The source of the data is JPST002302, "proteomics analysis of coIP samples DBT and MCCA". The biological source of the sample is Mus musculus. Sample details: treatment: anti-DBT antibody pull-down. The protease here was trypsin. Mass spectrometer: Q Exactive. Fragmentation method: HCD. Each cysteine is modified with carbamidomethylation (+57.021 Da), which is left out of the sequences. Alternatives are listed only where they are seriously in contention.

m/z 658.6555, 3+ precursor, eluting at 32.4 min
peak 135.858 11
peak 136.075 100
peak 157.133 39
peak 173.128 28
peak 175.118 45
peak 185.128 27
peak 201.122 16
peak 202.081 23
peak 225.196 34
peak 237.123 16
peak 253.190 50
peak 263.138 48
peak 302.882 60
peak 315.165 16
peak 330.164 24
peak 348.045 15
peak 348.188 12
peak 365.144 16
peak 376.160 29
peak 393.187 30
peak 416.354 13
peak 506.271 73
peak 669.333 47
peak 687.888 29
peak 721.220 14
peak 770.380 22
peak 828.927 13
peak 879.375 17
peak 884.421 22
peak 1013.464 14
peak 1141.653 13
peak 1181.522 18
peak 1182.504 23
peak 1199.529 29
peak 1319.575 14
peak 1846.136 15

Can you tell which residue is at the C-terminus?
Arginine, R.

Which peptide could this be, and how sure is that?
* ALYSNILGEENTYLW[+31.9898]R (prob. 90%)

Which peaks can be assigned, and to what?
  175.118 y1
  393.187 y2
  506.271 y3
  669.333 y4
  770.380 y5
  884.421 y6
  1013.464 y7
  1199.529 y9
  185.128 b2
  348.188 b3
  376.160 y2-NH3
  1181.522 y9-H2O
  1182.504 y9-NH3
  157.133 a2
  202.081 SN internal
  315.165 SNI internal
  365.144 YSN internal
  136.075 immonium Y